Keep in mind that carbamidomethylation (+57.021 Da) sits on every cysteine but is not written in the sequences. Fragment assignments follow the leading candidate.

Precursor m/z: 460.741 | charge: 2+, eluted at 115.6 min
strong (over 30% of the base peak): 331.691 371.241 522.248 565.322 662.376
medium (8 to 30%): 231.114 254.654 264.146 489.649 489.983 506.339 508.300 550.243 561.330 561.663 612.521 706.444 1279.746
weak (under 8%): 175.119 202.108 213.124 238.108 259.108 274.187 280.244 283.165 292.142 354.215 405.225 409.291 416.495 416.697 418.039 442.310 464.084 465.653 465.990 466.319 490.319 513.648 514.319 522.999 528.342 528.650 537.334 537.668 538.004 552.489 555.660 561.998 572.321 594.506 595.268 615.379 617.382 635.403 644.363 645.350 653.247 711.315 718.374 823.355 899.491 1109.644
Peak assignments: 175.12: y1 +R; 274.19: y2 +V; 371.24: y3 +P; 508.30: y4 +H; 254.65: y4++; 565.32: y5 +G; 283.17: y5++; 662.38: y6 +P; 331.69: y6++; 405.23: y7++ +F; 259.11: b2 +[Gln->pyro-Glu]-QF; 550.24: b5 +PGH; 354.22: y3-NH3; 645.35: y6-NH3; 231.11: a2; 522.25: a5; 292.14: internal PGH
Plausible peptides:
1. [Gln->pyro-Glu]-QFPGHPVR (99%)
Modified residues: cyclisation to pyroglutamate on the N-terminus
Bonds covered: 7 of 7
Protein: Uncharacterized protein (LOC112290756, A0A2K1JLH8)
Taxon: Physcomitrium patens
Residues the ladder does not order: none

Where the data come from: The sample was sourced from Physcomitrium patens. The protease here was trypsin. Data acquired on LTQ Orbitrap Velos.